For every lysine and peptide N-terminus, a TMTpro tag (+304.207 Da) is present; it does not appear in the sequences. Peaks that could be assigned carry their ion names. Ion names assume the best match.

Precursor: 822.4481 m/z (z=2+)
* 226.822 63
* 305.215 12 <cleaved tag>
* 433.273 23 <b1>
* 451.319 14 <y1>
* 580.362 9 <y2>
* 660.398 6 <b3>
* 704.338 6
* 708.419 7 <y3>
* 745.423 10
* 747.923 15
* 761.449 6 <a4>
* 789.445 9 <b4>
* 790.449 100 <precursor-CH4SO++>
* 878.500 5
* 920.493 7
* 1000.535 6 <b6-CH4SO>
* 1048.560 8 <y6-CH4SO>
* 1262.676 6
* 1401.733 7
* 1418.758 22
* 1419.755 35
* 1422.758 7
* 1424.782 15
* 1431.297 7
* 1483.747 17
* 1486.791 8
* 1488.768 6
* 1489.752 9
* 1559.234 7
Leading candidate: QVQEM[Oxidation]QEK
Certainty: 0.99
Mods: oxidation on M5 | Source protein: Pilus assembly protein PilO (pilO, Q6MPI8) | Species: Bdellovibrio bacteriovorus

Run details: The sample was taken from Bdellovibrio bacteriovorus HD100. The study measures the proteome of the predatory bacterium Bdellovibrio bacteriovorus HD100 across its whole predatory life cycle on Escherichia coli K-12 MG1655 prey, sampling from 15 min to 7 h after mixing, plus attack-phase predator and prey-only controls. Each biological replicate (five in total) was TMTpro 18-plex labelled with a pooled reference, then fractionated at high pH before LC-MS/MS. Experimental condition: strain: HD100 and K-12 MG1655; material: cell pellet; genotype: wild type; medium: Ca/HEPES buffer. Digested with trypsin. The data come from Orbitrap Fusion Lumos.